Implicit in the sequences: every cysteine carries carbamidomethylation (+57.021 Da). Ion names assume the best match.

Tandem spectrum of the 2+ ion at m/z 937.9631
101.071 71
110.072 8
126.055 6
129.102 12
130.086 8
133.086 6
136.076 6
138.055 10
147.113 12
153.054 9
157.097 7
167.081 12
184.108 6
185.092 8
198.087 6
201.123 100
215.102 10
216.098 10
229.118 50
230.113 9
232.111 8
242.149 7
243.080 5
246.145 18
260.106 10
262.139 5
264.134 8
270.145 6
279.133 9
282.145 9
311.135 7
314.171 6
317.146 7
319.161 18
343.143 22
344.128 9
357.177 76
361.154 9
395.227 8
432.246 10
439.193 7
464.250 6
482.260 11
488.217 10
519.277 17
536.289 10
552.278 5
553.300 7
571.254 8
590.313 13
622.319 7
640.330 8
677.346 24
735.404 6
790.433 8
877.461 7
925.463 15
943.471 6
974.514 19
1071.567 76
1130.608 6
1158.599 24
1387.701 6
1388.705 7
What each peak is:
147.113  y1 +K
262.139  y2 +D
319.161  y3 +G
432.246  y4 +L
519.277  y5 +S
590.313  y6 +A
677.346  y7 +S
790.433  y8 +L
877.461  y9 +S
974.514  y10 +P
1071.567  y11 +P
536.289  y11^2+
1158.599  y12 +S
1387.701  y14 +TQ
229.118  b2 +DI
357.177  b3 +Q
488.217  b4 +M
129.102  y1-H2O
130.086  y1-NH3
571.254  b5-H2O
201.123  a2
157.097  SP-CO internal
167.081  SP-H2O internal
185.092  SP internal
198.087  QS-H2O internal
216.098  QS internal
230.113  TQ internal
232.111  QM-CO internal
242.149  IQ internal
260.106  QM internal
264.134  SPP-H2O internal
282.145  SPP internal
317.146  TQS internal
343.143  QMT-H2O internal
361.154  QMT internal
395.227  PPSL internal
482.260  PPSLS internal
553.300  PPSLSA internal
101.071  immonium Q
1388.705  y14 M+1
Leading candidate: DIQMTQSPPSLSASLGDK
Probability: 99%
Runners-up: none found
Modifications: none; Elemental formula: C78H131N21O30S; Calculated mass: 1873.9091 Da; Share of listed intensity explained: 80%; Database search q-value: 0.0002

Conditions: Material from Rattus norvegicus was analysed. The sample: method: nanoLC-MS/MS, data-dependent acquisition, label-free. Proteolysis: trypsin.